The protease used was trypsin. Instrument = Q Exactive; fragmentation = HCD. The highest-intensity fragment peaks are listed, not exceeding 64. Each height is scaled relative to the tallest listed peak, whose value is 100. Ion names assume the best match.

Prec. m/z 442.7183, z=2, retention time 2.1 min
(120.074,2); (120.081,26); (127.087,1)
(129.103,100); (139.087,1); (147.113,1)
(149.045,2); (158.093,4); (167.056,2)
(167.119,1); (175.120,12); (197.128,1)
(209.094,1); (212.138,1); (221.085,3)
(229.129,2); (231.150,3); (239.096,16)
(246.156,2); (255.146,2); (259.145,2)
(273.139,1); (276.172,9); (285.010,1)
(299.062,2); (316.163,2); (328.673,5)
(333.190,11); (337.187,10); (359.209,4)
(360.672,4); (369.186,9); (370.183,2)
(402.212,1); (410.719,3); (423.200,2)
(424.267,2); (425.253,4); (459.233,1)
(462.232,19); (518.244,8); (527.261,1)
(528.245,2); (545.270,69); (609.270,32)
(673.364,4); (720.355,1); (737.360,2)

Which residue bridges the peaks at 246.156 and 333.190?
gap=87.034; residue=serine (S); residue mass=87.032

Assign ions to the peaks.
ion	m/z
y1 +R	175.120
y2 +A	246.156
y3 +S	333.190
y4 +E	462.232
y5 +M(ox)	609.270
y6 +K	737.360
y6^2	369.186
b2 +FK	276.172
y1-17	158.093
y2-17	229.129
y3-17	316.163
y5-64	545.270
y6-64	673.364
y6-64^2	337.187
y6-17^2	360.672
b2-17	259.145
b3-64	359.209
prec-64^2	410.719
imm F	120.081

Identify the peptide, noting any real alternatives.
FKM(ox)ESAR (0.99)

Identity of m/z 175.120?
m/z 175.120 = y1; the last residue (R), charge 1+.

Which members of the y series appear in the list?
y1, y2, y3, y4, y5 and y6.

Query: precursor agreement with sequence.
The calculated m/z is 442.7184, so the error is -0.2 ppm.

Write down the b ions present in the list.
b2.